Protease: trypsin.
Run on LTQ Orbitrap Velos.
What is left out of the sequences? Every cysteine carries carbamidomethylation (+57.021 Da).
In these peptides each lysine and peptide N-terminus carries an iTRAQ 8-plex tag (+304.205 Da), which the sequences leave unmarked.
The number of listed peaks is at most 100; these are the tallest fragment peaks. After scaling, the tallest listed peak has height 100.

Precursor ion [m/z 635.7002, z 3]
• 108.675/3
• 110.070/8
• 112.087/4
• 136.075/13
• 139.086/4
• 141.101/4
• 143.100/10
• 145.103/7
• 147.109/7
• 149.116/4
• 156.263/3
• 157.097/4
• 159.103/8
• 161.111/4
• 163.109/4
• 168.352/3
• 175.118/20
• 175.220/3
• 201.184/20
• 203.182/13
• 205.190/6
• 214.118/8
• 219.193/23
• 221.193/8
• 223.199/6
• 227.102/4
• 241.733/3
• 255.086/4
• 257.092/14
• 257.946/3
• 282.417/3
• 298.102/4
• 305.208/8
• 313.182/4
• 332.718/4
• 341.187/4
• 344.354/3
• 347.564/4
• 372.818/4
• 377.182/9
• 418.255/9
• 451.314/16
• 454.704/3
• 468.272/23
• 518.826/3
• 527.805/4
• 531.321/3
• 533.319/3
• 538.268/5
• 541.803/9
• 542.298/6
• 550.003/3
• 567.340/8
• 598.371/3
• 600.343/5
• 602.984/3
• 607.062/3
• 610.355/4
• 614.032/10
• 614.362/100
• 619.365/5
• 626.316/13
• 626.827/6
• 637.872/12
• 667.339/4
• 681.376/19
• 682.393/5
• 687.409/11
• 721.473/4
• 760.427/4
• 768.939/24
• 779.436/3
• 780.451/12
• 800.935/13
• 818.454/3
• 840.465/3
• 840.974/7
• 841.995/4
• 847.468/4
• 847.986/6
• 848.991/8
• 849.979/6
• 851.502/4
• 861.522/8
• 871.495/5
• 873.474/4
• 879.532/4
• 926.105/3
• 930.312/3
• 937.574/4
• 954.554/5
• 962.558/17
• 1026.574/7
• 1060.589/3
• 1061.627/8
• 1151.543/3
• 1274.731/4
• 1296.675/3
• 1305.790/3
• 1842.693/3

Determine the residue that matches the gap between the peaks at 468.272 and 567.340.
The match is valine (V): gap 99.068, residue mass 99.068.

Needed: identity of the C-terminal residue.
Residue: arginine (R).

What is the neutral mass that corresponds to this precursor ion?
1904.079 Da [(m/z − 1.00728) × 3].

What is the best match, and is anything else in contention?
YVNVVTGM[Oxidation]GGKR
Chance of being right: 99%
Alternatives: none in contention

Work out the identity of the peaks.
614.362,precursor-CH4SO+++
468.272,b1
175.118,y1
681.376,b3
962.558,b6-H2O
136.075,imm(Y)
780.451,b4
567.340,b2
305.208,whole tag
1061.627,y8-CH4SO
861.522,b5-H2O
1026.574,y7
112.087,imm(R-NH3)
879.532,b5
721.473,y4
332.718,y3++

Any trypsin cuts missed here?
1, C-terminal to K11.

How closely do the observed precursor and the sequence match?
Using the theoretical m/z of 635.6994, one obtains an error of +1.3 ppm.